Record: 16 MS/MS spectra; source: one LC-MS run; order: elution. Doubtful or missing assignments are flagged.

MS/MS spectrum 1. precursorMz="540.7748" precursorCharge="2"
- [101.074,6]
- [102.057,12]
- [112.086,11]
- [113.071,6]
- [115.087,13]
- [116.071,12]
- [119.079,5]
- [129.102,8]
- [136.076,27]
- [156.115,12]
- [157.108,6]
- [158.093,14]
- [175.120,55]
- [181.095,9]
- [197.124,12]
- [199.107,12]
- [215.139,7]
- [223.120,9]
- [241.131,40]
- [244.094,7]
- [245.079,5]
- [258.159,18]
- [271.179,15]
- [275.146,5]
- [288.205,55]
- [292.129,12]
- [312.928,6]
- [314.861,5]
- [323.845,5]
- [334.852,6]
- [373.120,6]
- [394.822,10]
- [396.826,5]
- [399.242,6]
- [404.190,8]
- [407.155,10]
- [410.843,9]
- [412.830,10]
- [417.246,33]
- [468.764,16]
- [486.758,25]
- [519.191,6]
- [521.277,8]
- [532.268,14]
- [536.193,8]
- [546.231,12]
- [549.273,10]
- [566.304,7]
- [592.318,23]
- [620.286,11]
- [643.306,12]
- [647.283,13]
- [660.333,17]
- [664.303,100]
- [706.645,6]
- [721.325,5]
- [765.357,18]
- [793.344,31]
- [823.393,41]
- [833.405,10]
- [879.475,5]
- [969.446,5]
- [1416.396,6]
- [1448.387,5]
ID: TRYQDEIR (confidence 0.99)
Mods: none
Elemental formula: C45H73N15O16
Theoretical neutral mass: 1079.5360 Da
Matched intensity: 64%
Explained peaks: immonium E at 102.057, immonium R-NH3 at 112.086, immonium Y at 136.076, y(1)-H2O at 157.108, y(1)-NH3 at 158.093, y(1) at 175.120, b(2)-NH3 at 241.131, int(QD) at 244.094, int(DE) at 245.079, b(2) at 258.159, y(2)-NH3 at 271.179, b(4)²⁺ at 275.146, y(2) at 288.205, int(YQ) at 292.129, y(3)-H2O at 399.242, b(3)-NH3 at 404.190, int(YQD) at 407.155, y(3) at 417.246, y(4) at 532.268, b(4) at 549.273, y(5)-NH3 at 643.306, b(5)-NH3 at 647.283, y(5) at 660.333, b(5) at 664.303, a(6) at 765.357, b(6) at 793.344, y(6) at 823.393

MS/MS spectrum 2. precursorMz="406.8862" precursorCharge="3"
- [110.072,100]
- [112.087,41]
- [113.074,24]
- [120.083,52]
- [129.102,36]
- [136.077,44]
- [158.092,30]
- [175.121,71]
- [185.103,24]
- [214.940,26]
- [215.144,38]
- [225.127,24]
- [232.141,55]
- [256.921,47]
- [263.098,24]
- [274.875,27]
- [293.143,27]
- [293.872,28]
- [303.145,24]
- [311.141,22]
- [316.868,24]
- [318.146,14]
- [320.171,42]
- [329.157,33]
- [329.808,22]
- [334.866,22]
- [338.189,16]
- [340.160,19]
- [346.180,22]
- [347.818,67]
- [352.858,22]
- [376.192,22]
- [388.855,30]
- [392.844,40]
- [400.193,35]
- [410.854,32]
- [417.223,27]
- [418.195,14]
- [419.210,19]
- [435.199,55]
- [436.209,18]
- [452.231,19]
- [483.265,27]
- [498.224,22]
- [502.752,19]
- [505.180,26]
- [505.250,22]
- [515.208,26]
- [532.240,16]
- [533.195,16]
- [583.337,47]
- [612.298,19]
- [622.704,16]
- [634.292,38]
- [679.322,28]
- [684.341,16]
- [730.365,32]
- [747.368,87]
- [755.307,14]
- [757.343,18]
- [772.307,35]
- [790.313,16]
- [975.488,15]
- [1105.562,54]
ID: LTTRLEENSR (confidence 0.99)
Mods: none
Elemental formula: C49H87N17O19
Theoretical neutral mass: 1217.6364 Da
Matched intensity: 17%
Explained peaks: immonium R-NH3 at 112.087, y(1)-NH3 at 158.092, y(1) at 175.121, y(3) at 376.192, y(7)²⁺ at 452.231, y(8)²⁺ at 502.752, y(6) at 747.368, y(9) at 1105.562

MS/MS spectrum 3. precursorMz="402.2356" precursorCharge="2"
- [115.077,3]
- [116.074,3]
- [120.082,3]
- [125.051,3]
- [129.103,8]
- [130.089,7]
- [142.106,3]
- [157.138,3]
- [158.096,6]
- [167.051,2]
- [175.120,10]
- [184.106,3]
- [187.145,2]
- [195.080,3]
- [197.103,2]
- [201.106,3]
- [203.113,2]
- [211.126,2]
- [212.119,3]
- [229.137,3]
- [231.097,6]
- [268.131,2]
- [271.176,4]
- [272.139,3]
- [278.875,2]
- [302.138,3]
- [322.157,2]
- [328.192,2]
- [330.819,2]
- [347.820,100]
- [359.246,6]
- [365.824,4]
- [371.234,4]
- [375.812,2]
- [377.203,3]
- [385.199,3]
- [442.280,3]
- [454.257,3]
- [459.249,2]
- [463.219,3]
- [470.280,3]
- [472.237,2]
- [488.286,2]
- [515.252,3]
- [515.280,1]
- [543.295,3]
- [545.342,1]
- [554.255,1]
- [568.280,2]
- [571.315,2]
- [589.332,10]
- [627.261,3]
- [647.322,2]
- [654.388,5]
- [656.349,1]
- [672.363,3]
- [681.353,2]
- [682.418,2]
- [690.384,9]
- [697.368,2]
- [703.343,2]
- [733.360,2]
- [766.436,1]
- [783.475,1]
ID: ITTEALR (confidence 0.99)
Mods: none
Elemental formula: C34H62N10O12
Theoretical neutral mass: 802.4549 Da
Matched intensity: 20%
Explained peaks: y(1)-NH3 at 158.096, y(1) at 175.120, a(2) at 187.145, y(2)-NH3 at 271.176, y(3) at 359.246, y(4)-H2O at 470.280, y(4) at 488.286, y(5)-H2O at 571.315, y(5) at 589.332, y(6)-H2O at 672.363, y(6) at 690.384

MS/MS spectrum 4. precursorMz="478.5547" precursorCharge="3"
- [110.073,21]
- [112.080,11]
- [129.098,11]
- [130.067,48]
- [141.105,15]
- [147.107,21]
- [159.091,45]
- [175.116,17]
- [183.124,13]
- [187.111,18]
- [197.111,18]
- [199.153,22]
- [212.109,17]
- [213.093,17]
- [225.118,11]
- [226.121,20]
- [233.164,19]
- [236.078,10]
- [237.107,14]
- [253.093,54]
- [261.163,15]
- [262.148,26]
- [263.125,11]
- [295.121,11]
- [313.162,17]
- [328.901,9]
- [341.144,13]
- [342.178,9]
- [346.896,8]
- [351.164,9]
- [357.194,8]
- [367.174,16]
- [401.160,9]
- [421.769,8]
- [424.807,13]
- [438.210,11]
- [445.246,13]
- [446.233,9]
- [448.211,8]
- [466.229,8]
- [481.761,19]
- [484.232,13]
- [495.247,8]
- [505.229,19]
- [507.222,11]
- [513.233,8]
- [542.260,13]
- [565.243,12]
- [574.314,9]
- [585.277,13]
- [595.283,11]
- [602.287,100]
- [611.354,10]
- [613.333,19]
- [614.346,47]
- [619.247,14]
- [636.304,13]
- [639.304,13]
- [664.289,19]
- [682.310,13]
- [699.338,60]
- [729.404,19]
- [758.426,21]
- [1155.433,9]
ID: HDPQWAPPGGESR (confidence 0.99)
Mods: none
Elemental formula: C62H88N20O20
Theoretical neutral mass: 1432.6484 Da
Matched intensity: 35%
Explained peaks: immonium H at 110.073, immonium W at 159.091, y(1) at 175.116, b(2) at 253.093, y(2) at 262.148, int(DPQ) at 341.144, y(4) at 448.211, y(5) at 505.229, b(10)-H2O²⁺ at 513.233, y(6) at 602.287, b(5) at 664.289, y(7)-NH3 at 682.310, y(7) at 699.338

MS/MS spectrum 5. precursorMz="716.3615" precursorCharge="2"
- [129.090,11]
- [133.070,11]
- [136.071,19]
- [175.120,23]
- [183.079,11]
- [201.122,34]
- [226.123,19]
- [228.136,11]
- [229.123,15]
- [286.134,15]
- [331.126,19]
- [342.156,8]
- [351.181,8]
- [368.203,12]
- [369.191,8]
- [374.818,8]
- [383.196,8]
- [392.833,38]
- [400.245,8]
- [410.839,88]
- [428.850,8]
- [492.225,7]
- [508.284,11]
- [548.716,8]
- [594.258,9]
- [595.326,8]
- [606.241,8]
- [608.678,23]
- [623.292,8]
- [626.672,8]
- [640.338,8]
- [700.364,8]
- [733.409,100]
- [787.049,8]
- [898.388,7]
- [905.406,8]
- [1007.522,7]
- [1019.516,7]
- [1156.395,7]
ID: VEANIGDPQVAYR (confidence 0.90)
Mods: none
Elemental formula: C62H98N18O21
Theoretical neutral mass: 1430.7154 Da
Matched intensity: 30%
Explained peaks: y(1) at 175.120, a(2) at 201.122, b(2) at 229.123, int(IGDP) at 383.196, y(4) at 508.284, y(6) at 733.409

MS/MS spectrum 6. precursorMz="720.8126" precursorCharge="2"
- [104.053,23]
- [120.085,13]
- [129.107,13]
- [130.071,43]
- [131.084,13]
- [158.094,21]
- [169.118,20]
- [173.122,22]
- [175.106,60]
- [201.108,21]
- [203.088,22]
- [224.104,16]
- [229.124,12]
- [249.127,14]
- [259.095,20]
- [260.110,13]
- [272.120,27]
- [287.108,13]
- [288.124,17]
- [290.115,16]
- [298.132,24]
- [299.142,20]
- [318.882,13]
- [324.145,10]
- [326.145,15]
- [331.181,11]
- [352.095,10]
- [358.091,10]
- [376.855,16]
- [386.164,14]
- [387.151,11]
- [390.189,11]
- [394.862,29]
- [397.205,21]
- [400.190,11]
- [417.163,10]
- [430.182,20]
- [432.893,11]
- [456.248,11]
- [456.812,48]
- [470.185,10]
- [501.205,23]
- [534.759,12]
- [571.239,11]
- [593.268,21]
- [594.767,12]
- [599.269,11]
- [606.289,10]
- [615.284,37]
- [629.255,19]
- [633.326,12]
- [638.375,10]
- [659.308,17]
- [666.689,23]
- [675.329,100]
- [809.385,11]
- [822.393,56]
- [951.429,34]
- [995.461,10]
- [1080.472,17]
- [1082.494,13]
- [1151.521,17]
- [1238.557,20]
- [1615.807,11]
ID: MASAEEFPSGGMAR (confidence 0.90)
Mods: none
Elemental formula: C59H93N17O21S2
Theoretical neutral mass: 1439.6173 Da
Matched intensity: 27%
Explained peaks: immonium M at 104.053, y(1)-NH3 at 158.094, b(2) at 203.088, b(3) at 290.115, int(SAEE) at 417.163, y(7) at 675.329, y(8) at 822.393, y(9) at 951.429, y(10) at 1080.472, y(11) at 1151.521, y(12) at 1238.557

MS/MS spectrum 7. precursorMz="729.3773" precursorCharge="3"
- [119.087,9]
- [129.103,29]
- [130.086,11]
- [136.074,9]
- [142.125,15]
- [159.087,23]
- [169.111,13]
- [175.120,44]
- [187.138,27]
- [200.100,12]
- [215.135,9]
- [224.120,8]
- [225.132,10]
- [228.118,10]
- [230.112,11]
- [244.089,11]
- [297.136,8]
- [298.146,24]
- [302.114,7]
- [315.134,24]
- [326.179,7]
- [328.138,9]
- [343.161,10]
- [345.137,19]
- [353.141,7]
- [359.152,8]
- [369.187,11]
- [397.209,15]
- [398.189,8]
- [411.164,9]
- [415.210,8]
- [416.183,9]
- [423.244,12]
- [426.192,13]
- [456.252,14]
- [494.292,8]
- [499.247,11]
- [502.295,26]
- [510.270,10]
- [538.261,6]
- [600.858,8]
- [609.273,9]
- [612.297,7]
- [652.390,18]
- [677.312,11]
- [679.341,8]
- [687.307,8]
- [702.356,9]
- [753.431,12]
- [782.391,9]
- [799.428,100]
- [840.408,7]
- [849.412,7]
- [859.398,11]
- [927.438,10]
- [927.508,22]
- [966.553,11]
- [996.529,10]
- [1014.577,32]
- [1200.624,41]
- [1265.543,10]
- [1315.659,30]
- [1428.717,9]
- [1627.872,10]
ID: ITTQDAQIDWSKPAEVIDR (confidence 0.90)
Mods: none
Elemental formula: C95H152N26O33
Theoretical neutral mass: 2185.1015 Da
Matched intensity: 40%
Explained peaks: y(1) at 175.120, int(TQD) at 345.137, int(PAEV) at 397.209, y(4) at 502.295, b(6)-H2O at 612.297, y(7)-NH3 at 782.391, y(7) at 799.428, y(16)-NH3²⁺ at 927.438, y(8) at 927.508, y(9)-H2O at 996.529, y(9) at 1014.577, y(10) at 1200.624, y(11) at 1315.659, y(14) at 1627.872

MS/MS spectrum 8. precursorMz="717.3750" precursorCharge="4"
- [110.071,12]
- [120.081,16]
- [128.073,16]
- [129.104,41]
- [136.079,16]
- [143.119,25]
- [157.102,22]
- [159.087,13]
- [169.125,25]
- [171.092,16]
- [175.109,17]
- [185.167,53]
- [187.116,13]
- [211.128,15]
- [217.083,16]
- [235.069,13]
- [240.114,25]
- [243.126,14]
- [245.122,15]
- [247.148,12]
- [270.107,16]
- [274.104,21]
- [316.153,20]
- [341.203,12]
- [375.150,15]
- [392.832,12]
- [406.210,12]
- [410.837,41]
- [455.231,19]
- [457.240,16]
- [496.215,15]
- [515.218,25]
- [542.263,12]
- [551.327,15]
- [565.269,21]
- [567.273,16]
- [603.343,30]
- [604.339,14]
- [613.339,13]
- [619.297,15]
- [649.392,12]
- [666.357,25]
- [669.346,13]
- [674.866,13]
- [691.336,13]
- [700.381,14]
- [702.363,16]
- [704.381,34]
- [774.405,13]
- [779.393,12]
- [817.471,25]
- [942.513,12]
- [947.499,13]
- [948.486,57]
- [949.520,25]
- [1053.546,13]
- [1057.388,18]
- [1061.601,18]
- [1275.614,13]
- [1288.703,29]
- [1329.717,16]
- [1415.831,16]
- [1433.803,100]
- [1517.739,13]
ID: IVSEGINSYKQETEGGILMITHYKR (confidence 0.60)
Explained peaks: immonium H at 110.071, a(2) at 185.167, y(4) at 603.343, y(12)-H2O²⁺ at 700.381, y(5) at 704.381, y(6) at 817.471, y(8) at 1061.601, y(22)-NH3²⁺ at 1275.614, y(11) at 1288.703

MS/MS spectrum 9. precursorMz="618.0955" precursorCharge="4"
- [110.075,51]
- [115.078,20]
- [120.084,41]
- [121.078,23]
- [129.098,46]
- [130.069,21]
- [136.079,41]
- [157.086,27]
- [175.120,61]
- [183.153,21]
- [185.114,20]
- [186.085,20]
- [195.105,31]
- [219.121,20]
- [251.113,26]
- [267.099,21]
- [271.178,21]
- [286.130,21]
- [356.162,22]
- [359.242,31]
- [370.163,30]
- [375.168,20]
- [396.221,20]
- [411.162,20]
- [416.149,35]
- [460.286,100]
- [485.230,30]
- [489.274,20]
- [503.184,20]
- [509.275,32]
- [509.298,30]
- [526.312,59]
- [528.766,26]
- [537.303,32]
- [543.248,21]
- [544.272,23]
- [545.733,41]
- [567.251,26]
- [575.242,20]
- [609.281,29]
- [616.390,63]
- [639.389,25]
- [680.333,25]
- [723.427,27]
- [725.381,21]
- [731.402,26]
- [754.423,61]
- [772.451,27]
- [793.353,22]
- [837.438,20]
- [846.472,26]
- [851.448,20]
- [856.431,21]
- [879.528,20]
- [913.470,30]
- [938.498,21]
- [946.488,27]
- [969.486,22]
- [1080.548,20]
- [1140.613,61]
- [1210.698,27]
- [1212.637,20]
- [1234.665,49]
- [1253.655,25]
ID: GRNVVLDKAFGGPLVTNDGVTIAR (confidence 0.90)
Mods: none
Elemental formula: C108H181N33O33
Theoretical neutral mass: 2468.3500 Da
Matched intensity: 29%
Explained peaks: y(1) at 175.120, y(5)-H2O²⁺ at 271.178, y(3) at 359.242, y(4) at 460.286, b(5)-NH3 at 509.275, b(5) at 526.312, y(6) at 616.390, b(6) at 639.389, y(7) at 731.402, b(7) at 754.423, y(9) at 946.488, b(11)-NH3 at 1140.613

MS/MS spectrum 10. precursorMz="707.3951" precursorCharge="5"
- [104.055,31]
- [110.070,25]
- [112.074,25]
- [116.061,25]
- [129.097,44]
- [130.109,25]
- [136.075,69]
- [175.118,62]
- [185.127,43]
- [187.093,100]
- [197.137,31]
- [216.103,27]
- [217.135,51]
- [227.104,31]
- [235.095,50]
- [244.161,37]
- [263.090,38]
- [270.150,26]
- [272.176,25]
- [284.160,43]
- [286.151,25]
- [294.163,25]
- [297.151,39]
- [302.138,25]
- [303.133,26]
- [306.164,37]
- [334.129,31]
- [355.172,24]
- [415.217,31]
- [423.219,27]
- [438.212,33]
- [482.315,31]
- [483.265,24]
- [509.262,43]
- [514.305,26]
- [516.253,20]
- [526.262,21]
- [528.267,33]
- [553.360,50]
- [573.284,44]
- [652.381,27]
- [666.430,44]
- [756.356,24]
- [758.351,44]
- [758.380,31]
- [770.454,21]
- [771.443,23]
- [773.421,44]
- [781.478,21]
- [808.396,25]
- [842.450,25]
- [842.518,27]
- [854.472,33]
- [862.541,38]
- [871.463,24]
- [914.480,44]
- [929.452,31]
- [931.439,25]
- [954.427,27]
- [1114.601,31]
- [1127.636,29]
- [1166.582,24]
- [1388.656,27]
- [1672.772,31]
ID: HRHTPEIAQNLGEVSDKPVKVSFTPVLAPLPR (confidence 0.90)
Mods: none
Elemental formula: C159H258N46O45
Theoretical neutral mass: 3531.9314 Da
Matched intensity: 19%
Explained peaks: immonium H at 110.070, y(1) at 175.118, y(2) at 272.176, b(2) at 294.163, b(5)-H2O²⁺ at 306.164, y(4) at 482.315, b(14)³⁺ at 528.267, y(6) at 666.430, b(6) at 758.380, y(8) at 862.541, b(7) at 871.463, b(10)-H2O at 1166.582

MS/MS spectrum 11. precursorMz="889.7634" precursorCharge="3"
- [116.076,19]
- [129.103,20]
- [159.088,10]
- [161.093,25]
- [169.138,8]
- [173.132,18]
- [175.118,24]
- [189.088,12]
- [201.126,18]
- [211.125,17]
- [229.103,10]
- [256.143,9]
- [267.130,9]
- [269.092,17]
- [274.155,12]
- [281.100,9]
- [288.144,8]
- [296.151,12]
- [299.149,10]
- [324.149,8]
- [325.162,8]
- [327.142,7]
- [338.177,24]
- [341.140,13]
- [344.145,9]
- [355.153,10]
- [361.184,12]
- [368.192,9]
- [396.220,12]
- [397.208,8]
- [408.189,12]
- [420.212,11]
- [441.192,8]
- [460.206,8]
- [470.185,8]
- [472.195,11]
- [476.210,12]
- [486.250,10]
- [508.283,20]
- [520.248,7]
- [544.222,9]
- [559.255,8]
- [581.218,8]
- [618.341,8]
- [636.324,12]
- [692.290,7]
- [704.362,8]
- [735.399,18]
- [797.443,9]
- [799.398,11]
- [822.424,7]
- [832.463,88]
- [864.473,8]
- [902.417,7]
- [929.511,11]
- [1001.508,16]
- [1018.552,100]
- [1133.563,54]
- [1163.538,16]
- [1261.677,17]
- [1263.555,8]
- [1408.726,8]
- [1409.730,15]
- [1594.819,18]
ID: TSLDGNGGVNGTGEFKDWPVQAVYR (confidence 0.90)
Mods: none
Elemental formula: C117H175N33O39
Theoretical neutral mass: 2666.2725 Da
Matched intensity: 46%
Explained peaks: immonium W at 159.088, a(2) at 161.093, y(1) at 175.118, b(2) at 189.088, y(2) at 338.177, int(PVQA) at 396.220, y(4) at 508.283, y(6) at 735.399, y(7) at 832.463, y(8)-NH3 at 1001.508, y(8) at 1018.552, y(9) at 1133.563, y(10) at 1261.677, y(11) at 1408.726, y(13) at 1594.819

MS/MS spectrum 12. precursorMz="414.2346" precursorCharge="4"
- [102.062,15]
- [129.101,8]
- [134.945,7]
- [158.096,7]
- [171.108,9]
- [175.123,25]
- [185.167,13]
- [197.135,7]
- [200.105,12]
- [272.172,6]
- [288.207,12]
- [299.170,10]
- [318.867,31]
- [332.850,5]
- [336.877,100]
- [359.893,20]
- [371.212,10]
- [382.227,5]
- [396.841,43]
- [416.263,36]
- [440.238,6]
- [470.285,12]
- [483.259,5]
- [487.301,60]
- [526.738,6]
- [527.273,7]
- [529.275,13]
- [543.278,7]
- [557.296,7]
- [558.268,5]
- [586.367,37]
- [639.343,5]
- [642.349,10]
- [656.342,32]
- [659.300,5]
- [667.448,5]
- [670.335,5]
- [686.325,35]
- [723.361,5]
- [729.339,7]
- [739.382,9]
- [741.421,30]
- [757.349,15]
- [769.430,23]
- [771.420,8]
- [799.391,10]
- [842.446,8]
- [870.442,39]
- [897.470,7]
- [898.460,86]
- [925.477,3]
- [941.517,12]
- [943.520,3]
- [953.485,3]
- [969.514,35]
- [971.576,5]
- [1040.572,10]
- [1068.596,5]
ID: VIDRDGIEAVVAQIR (confidence 0.99)
Mods: none
Elemental formula: C71H124N22O23
Theoretical neutral mass: 1652.9210 Da
Matched intensity: 40%
Explained peaks: y(1)-NH3 at 158.096, y(1) at 175.123, a(2) at 185.167, y(2) at 288.207, y(3) at 416.263, y(4) at 487.301, y(5) at 586.367, b(6) at 656.342, b(7) at 769.430, b(8) at 898.460, a(9) at 941.517, b(9) at 969.514, b(10) at 1068.596

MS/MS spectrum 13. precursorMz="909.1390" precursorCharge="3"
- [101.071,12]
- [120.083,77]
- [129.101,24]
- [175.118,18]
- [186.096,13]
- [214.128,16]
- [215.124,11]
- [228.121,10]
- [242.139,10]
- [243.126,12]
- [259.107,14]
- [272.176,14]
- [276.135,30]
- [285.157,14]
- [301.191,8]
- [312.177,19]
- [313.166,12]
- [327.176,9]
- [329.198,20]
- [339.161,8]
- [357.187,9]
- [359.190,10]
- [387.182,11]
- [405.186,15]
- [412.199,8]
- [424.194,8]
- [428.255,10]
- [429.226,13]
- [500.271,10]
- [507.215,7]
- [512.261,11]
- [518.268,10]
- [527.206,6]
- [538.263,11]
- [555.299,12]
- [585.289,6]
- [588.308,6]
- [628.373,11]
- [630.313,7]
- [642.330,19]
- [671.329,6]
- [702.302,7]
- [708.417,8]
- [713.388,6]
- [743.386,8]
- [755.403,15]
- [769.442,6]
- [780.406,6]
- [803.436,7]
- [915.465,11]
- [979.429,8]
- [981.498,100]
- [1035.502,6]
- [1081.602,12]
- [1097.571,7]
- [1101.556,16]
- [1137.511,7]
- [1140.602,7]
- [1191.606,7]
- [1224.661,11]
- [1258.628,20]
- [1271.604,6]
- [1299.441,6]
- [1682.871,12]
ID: [Acetyl]-SFQLVNALKNTGSVKDPEISPEGPR (confidence 0.90)
Mods: acetylation on the N-terminus
Elemental formula: C119H193N33O40
Theoretical neutral mass: 2724.4083 Da
Matched intensity: 45%
Explained peaks: immonium Q at 101.071, immonium F at 120.083, y(1) at 175.118, b(2)-H2O at 259.107, y(2) at 272.176, y(3)-NH3 at 312.177, y(3) at 329.198, b(3) at 405.186, b(4) at 518.268, y(5)-NH3 at 538.263, y(5) at 555.299, y(6) at 642.330, y(7) at 755.403, y(9) at 981.498, b(10)-NH3 at 1140.602, y(11) at 1224.661, y(16) at 1682.871

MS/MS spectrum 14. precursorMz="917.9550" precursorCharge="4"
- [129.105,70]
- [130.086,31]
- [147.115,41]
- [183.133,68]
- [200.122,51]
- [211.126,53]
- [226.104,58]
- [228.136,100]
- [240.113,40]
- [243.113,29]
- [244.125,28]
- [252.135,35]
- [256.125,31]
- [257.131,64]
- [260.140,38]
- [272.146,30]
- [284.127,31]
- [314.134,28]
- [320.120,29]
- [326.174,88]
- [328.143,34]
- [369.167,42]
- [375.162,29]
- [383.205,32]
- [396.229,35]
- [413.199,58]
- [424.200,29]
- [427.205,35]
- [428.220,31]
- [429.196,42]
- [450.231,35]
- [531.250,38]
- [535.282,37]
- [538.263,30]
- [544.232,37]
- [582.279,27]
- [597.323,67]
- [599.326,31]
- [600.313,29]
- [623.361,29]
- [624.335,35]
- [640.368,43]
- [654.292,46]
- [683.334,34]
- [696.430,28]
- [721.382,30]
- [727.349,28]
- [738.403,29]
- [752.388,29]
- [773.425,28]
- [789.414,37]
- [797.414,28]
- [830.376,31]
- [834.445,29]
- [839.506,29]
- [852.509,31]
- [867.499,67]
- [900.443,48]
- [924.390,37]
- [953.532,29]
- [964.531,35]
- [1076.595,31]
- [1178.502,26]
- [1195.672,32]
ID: VQNIKLGNPLDTETMMGAQASQEQMDKISSYLK (confidence 0.60)
Explained peaks: y(1)-NH3 at 130.086, y(1) at 147.115, b(2) at 228.136, y(5) at 597.323, b(6) at 696.430, a(8) at 839.506, b(8) at 867.499, y(8) at 953.532

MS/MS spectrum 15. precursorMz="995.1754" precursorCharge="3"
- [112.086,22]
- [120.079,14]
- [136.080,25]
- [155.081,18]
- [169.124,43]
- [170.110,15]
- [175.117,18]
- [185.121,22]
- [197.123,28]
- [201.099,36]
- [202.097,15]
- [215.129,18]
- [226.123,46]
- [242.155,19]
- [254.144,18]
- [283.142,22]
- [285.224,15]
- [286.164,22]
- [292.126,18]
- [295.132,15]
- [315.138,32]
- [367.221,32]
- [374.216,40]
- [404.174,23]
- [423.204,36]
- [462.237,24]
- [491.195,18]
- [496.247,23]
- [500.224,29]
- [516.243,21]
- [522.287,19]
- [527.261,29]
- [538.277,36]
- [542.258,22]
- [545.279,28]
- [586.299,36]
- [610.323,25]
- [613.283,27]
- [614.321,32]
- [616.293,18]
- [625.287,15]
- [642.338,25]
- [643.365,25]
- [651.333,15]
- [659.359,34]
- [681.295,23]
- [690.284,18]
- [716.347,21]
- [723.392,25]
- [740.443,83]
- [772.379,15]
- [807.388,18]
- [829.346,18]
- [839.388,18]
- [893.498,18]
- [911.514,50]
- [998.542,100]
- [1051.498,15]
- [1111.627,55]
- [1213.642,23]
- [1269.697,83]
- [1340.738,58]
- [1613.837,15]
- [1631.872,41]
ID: AEIMNMLAPQGPVYQAGTLSGNPVAVAAGR (confidence 0.90)
Mods: none
Elemental formula: C129H211N37O40S2
Theoretical neutral mass: 2982.5055 Da
Matched intensity: 34%
Explained peaks: immonium R-NH3 at 112.086, y(1) at 175.117, int(PQG) at 283.142, y(4) at 374.216, int(VYQA) at 462.237, y(8) at 740.443, y(10) at 911.514, y(11) at 998.542, y(12) at 1111.627, y(14) at 1269.697, y(15) at 1340.738, y(17)-H2O at 1613.837, y(17) at 1631.872

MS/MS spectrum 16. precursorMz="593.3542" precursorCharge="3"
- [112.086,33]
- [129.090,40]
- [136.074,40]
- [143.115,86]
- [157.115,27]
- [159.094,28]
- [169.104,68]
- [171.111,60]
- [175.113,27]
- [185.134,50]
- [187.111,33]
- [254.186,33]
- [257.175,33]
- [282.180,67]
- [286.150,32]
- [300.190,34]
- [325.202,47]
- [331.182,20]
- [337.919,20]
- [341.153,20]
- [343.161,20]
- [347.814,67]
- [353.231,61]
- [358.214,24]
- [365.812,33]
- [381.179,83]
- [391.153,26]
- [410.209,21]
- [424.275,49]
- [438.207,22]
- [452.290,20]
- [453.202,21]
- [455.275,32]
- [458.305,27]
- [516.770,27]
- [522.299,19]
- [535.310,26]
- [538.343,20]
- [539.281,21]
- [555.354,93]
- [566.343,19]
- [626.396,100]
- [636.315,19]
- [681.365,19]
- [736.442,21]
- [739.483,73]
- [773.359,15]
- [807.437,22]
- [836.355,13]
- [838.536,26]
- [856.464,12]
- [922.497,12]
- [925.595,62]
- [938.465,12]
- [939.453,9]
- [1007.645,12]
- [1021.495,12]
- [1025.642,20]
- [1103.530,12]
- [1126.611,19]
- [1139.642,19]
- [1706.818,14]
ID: GLNLAVADVSVLAPALVR (confidence 0.90)
Mods: none
Elemental formula: C80H140N22O23
Theoretical neutral mass: 1777.0462 Da
Matched intensity: 34%
Explained peaks: immonium R-NH3 at 112.086, a(2) at 143.115, b(2) at 171.111, int(LAP) at 282.180, int(SVL) at 300.190, y(4) at 458.305, y(5)-NH3 at 538.343, y(5) at 555.354, y(6) at 626.396, y(7) at 739.483, y(8) at 838.536, b(10)-H2O at 922.497, y(9) at 925.595

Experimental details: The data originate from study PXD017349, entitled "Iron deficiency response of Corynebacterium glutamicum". The specimen is from Corynebacterium glutamicum ATCC 13032. Experimental condition: strain: ATCC 13032; genotype: wild type; material: cells; medium: glucose minimal medium; time: late exponential phase; treatment: regular iron; dose: 36 µM iron. The sample was digested using trypsin. Spectra from TripleTOF 6600.